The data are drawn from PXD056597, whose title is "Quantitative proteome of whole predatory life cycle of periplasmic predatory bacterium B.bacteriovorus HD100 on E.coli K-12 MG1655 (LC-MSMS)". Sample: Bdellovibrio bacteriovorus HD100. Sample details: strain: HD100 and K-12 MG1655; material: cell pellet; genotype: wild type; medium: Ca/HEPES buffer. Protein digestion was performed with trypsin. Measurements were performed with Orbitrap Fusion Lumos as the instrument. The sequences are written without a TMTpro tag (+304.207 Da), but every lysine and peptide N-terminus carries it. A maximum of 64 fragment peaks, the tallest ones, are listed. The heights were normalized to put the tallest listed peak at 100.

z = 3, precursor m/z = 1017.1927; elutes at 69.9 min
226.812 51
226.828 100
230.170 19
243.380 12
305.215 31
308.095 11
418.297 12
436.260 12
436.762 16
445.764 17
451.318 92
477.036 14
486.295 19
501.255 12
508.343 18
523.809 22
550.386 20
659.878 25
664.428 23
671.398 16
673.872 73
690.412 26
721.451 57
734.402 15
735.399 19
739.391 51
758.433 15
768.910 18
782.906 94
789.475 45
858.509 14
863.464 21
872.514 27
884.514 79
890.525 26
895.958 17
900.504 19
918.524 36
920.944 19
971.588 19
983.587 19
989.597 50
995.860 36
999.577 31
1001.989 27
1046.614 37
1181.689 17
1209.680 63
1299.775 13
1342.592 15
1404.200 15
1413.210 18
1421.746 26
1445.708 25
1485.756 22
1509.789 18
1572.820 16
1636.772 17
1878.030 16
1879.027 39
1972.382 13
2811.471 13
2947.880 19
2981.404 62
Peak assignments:
451.318,y1 +K
550.386,y2 +V
664.428,y3 +N
721.451,y4 +G
884.514,y5 +Y
983.587,y6 +V
1485.756,y10
920.944,y13^2 +HMS
690.412,b4
789.475,b5 +V
890.525,b6 +T
989.597,b7 +V
1046.614,b8 +G
1209.680,b9 +Y
673.872,b10^2 +H
739.391,b11^2 +M
782.906,b12^2 +S
895.958,b14^2 +PE
872.514,b6-18
971.588,b7-18
1181.689,a9
995.860,precursor-64^3
305.215,tag ion
Sequence: GLTNVTVGYHMSPEM(+15.99)EVYGNVK, probability 98%
Molecular formula: C122[13C]14H215N29[15N]4O41S2
Calculated mass: 3048.5546 Da
Matched intensity: 51%
Protein: Major outer membrane protein (Bd0427, Q6MQN4)
Order not shown by the fragments: G1-N4, P13-E14, M15-E16